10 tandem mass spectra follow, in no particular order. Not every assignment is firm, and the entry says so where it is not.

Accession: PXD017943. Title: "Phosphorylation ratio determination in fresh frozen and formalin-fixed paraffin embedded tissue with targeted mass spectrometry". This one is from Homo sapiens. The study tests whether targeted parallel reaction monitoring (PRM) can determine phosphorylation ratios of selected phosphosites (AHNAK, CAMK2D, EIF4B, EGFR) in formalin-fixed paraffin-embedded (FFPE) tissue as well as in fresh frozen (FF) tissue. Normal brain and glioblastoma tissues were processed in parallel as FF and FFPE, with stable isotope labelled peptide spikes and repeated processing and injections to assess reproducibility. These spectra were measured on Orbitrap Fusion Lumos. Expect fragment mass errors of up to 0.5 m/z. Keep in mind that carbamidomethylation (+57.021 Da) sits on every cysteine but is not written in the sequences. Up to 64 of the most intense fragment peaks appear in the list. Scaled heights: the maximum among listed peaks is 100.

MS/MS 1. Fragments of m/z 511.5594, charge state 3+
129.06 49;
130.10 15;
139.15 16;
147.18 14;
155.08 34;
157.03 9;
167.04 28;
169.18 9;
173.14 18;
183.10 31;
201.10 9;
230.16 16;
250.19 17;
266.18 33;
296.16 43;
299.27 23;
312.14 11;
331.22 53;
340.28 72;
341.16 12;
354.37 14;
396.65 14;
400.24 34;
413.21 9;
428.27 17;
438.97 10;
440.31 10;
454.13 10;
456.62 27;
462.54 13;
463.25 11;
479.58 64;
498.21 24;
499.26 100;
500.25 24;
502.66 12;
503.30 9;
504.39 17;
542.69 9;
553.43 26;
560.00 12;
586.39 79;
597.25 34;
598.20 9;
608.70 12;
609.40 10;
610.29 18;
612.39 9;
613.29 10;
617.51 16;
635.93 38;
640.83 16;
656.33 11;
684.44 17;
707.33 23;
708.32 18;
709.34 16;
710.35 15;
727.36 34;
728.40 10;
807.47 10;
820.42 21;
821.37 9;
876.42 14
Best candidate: EAETKS[Phospho]PLVS[Phospho]PSK, 0.90; EAET[Phospho]KSPLVS[Phospho]PSK, 0.05
Observed mass: 1531.656 Da
Fragment matches (top candidate): {"129.06": "y1-18", "147.18": "y1", "173.14": "a2", "183.10": "b2-18", "201.10": "b2", "299.27": "y5^2", "312.14": "b3-18", "331.22": "y3", "400.24": "y4-98", "413.21": "b4-18", "498.21": "y4", "499.26": "y5-98", "500.25": "y5-98 iso1", "597.25": "y5", "598.20": "y5 iso1", "612.39": "y6-98", "807.47": "y7", "876.42": "y8-98"}

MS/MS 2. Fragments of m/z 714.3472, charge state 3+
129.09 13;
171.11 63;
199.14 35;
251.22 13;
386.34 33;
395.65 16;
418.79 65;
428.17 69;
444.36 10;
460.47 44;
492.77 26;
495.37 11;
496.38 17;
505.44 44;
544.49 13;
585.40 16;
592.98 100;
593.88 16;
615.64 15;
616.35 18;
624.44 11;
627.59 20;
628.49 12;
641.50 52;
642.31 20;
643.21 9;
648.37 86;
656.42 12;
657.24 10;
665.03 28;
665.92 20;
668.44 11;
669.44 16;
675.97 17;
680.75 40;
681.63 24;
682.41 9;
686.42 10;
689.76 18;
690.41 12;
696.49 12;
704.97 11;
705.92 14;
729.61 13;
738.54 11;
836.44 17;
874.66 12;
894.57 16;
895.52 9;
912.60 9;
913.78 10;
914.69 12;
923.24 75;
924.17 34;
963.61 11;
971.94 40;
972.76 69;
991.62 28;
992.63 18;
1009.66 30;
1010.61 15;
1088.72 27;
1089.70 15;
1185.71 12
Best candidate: no confident match
Observed mass: 2140.020 Da

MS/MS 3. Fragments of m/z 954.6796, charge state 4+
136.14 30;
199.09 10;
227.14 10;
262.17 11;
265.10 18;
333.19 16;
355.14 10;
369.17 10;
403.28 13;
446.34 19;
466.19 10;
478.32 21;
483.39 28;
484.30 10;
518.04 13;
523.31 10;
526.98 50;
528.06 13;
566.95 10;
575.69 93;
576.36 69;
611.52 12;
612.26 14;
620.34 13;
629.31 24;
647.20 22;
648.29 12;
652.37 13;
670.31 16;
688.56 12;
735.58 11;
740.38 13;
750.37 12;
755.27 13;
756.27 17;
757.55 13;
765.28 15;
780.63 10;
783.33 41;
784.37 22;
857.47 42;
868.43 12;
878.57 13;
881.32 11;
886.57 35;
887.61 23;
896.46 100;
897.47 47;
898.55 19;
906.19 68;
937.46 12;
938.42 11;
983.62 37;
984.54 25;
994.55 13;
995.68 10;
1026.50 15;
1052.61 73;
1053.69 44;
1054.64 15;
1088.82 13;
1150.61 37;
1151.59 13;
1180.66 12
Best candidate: not identified
Observed mass: 3814.689 Da

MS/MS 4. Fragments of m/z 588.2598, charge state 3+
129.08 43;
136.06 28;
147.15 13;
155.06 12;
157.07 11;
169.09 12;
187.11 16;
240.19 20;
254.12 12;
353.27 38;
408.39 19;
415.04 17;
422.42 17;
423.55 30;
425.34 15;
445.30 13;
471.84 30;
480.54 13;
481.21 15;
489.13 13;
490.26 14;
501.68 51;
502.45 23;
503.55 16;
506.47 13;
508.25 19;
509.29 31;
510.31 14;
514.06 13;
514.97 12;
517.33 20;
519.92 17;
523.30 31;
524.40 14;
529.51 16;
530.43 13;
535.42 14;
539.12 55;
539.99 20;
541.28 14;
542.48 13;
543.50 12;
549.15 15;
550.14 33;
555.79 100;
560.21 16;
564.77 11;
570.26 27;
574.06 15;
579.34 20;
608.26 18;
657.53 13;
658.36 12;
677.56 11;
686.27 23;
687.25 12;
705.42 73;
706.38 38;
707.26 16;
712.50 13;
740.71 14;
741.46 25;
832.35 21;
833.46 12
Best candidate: S[Phospho]PSVS[Phospho]PSKQPVSTSSK, 0.40; S[Phospho]PSVSPS[Phospho]KQPVSTSSK, 0.35; SPS[Phospho]VS[Phospho]PSKQPVSTSSK, 0.10; SPS[Phospho]VSPS[Phospho]KQPVSTSSK, 0.05
Observed mass: 1761.758 Da
Fragment matches (top candidate): {"129.08": "y1-18", "147.15": "y1", "254.12": "b3-98", "353.27": "b4-98 or y7^2", "422.42": "y4", "481.21": "y9^2 or b9-98^2", "509.29": "y5", "510.31": "y5 iso1", "529.51": "b10-98^2 or b9^2", "555.79": "p-98^3", "608.26": "y6", "705.42": "y7", "832.35": "b8-98"}

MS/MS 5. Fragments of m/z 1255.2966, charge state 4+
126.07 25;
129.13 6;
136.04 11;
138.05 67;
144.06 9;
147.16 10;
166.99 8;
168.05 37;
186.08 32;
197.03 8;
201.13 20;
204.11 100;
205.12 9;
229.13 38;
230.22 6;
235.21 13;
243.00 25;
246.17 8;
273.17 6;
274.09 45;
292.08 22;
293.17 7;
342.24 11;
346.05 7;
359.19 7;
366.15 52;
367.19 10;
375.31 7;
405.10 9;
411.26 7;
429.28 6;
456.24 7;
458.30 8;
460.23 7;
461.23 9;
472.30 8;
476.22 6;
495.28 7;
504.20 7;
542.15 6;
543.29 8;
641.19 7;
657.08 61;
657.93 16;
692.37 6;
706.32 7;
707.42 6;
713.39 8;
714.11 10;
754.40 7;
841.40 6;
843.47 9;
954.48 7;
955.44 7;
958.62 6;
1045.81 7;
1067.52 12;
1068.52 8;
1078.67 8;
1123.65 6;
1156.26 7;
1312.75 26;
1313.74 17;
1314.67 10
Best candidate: not identified
Observed mass: 5017.157 Da

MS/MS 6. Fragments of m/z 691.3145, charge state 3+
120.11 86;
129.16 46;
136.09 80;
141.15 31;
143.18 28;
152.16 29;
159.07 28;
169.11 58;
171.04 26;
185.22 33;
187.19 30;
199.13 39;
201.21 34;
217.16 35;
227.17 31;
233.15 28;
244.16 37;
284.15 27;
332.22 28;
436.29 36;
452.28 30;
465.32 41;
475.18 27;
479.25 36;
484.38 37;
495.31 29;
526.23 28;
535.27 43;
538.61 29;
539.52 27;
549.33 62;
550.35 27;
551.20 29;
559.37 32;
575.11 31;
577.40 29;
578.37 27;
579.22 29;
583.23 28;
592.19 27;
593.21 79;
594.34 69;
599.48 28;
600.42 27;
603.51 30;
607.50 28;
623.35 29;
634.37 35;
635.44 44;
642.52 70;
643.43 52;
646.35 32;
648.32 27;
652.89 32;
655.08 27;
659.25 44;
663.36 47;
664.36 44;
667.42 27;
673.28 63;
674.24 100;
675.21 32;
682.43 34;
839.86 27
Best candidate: unknown
Observed mass: 2070.922 Da

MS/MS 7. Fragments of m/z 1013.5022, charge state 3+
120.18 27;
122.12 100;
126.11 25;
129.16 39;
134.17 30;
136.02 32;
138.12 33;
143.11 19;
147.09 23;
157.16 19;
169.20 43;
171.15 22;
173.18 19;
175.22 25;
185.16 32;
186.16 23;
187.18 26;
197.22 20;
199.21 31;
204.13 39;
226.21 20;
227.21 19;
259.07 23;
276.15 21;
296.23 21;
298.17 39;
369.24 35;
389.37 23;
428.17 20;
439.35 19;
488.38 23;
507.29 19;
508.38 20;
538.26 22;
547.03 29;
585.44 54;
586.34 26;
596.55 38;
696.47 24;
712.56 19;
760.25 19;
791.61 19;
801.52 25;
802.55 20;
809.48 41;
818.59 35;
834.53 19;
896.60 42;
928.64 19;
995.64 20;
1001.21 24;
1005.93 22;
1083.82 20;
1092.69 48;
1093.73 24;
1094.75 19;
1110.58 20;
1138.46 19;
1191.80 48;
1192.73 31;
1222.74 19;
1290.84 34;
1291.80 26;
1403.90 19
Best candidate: no reliable match
Observed mass: 3037.485 Da

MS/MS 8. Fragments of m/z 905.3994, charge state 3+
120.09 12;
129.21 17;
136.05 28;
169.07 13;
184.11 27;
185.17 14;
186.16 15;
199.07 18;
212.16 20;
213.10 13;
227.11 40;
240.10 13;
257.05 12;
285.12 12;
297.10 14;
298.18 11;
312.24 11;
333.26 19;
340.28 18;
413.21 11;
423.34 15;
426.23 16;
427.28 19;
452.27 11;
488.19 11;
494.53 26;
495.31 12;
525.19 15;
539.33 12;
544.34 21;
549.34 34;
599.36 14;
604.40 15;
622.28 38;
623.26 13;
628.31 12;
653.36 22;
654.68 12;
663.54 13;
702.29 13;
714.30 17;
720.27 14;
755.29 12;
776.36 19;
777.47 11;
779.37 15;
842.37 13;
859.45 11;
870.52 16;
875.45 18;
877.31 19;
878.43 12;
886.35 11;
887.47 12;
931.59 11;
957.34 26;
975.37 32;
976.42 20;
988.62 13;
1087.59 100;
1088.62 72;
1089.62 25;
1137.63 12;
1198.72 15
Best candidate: RQS[Phospho]ST[Phospho]PSAPELGQQPDVNISEWK, 0.60; RQS[Phospho]S[Phospho]TPSAPELGQQPDVNISEWK, 0.20; RQSS[Phospho]T[Phospho]PSAPELGQQPDVNISEWK, 0.15
Observed mass: 2713.176 Da
Fragment matches (top candidate): {"129.21": "a1 or y1-18", "285.12": "b2", "333.26": "y2", "452.27": "b3", "488.19": "b8^2 or b9-98^2", "539.33": "b4", "544.34": "y9^2", "549.34": "y4", "622.28": "b5-98", "623.26": "b5-98 iso1", "720.27": "b5", "776.36": "y6", "777.47": "y6 iso1", "870.52": "y15^2", "875.45": "y7", "877.31": "b8-98", "878.43": "b8-98 iso1", "886.35": "b7-18", "957.34": "b8-18", "975.37": "b8", "976.42": "b8 iso1", "1087.59": "y9"}

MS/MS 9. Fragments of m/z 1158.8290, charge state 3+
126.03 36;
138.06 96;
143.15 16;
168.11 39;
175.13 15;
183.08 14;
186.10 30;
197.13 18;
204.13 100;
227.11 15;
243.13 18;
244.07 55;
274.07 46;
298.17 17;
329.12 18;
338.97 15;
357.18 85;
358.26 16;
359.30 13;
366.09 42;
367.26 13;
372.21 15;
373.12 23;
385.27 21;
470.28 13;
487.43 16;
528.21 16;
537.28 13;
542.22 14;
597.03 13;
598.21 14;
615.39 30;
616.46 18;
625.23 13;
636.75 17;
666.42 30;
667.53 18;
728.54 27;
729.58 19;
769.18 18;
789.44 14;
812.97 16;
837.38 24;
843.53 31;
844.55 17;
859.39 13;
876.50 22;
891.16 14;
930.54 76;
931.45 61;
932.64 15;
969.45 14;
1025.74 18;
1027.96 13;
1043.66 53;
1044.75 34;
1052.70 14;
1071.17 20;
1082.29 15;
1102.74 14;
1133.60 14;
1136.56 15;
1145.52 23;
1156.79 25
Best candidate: unknown
Observed mass: 3473.465 Da

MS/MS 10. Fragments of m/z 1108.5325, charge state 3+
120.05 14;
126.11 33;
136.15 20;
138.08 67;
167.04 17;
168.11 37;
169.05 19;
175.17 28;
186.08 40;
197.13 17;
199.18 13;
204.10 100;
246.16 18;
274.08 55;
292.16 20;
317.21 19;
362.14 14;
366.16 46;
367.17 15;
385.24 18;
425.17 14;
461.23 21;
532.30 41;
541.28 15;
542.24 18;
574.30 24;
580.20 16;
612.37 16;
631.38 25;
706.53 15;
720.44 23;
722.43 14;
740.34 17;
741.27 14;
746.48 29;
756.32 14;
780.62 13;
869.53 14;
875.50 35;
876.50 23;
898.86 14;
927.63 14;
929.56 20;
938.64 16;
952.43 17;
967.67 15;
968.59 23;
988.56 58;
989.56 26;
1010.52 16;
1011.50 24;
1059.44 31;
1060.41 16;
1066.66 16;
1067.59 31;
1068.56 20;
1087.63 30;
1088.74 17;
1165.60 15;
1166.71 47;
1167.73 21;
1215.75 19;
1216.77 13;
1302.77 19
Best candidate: no confident match
Observed mass: 3322.576 Da